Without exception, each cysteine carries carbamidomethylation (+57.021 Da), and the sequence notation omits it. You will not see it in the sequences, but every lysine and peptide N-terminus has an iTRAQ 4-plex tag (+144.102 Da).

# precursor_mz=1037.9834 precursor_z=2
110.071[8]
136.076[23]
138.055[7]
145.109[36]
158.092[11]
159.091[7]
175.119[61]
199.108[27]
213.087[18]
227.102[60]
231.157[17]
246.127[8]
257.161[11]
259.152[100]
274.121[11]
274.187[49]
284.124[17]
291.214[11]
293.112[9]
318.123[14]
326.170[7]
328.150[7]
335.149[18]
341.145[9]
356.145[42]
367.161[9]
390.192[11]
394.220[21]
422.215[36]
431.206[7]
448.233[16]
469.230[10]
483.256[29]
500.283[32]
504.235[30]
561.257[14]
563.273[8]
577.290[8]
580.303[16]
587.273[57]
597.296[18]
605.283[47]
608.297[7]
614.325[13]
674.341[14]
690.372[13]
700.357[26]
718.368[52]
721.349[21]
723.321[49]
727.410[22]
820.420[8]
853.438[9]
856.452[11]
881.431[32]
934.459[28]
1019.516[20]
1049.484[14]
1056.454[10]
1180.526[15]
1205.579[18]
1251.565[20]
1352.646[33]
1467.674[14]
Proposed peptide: NYWDFGEYELNPEVR
Confidence: very high
Alternative assignments: nothing close
Modified residues: only the fixed ones
Theoretical neutral mass: 2073.9554 Da
Precursor error: -1.5 ppm
Backbone bonds with an ion: 12 of 14
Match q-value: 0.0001
Source protein: Inactive ribonuclease-like protein 9 (Rnase9, P60154)
Protein positions: 27-41
Observed mass: 2073.952 Da
Order not fixed by the main ion series: G6-E7, P12-E13
Annotated peaks: 136.076 = immonium Y | 145.109 = cleaved tag | 158.092 = y1-NH3 | 159.091 = immonium W | 175.119 = y1 | 199.108 = internal PE-CO | 227.102 = internal PE | 231.157 = a1 | 257.161 = y2-NH3 | 259.152 = b1 | 274.187 = y2 | 293.112 = internal EY | 326.170 = internal PEV | 341.145 = internal NPE | 394.220 = a2 | 422.215 = b2 | 483.256 = y4-NH3 | 500.283 = y4 | 580.303 = a3 | 597.296 = y5-NH3 | 608.297 = b3 | 614.325 = y5 | 723.321 = b4 | 727.410 = y6 | 856.452 = y7 | 1019.516 = y8 | 1056.454 = b7 | 1205.579 = y10 | 1352.646 = y11 | 1467.674 = y12

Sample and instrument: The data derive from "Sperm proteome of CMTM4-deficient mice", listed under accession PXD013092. Sample origin: Mus musculus. Experimental condition: material: sperm; itraq mix: Cmtm4 knockout and wild type. Proteins were proteolysed with trypsin. Spectrometer: Q Exactive.